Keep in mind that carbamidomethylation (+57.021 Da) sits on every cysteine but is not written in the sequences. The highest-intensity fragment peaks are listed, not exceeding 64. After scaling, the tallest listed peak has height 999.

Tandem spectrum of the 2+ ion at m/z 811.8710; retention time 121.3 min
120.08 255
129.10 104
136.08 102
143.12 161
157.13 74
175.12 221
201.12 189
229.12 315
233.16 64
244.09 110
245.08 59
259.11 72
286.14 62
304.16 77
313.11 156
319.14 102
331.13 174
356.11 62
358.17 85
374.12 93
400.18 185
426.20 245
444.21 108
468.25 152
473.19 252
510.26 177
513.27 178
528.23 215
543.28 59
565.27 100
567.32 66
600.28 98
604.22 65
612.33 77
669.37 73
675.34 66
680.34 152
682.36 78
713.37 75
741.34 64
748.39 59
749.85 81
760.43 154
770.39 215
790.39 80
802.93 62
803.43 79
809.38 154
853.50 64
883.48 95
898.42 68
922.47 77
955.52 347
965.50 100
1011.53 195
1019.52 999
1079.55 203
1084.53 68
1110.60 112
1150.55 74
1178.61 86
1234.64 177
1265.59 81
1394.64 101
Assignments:
m/z 175.12: y1 +R
m/z 680.34: y6
m/z 809.38: y7 +E
m/z 922.47: y8 +I
m/z 1019.52: y9 +P
m/z 510.26: y9++
m/z 1150.55: y10 +M
m/z 1265.59: y11 +D
m/z 1394.64: y12 +E
m/z 229.12: b2 +VE
m/z 473.19: b4 +ED
m/z 604.22: b5 +M
m/z 955.52: y9-CH4SO
m/z 201.12: a2
m/z 356.11: internal EED-H2O
m/z 374.12: internal EED
Assignment: VEEDMPIESGM(ox)LTR
Assignment confidence: near certain, 99%
PTMs: oxidation on M11; Monoisotopic mass: 1621.7328 Da; Observed mass: 1621.727 Da; Order not fixed by the main ion series: V1-E2, S9-T13

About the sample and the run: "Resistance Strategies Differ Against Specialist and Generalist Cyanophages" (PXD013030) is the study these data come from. Experimental condition: organism: Synechococcus; treatment: uninfected. For digestion, trypsin was used. Setup: Q Exactive, HCD.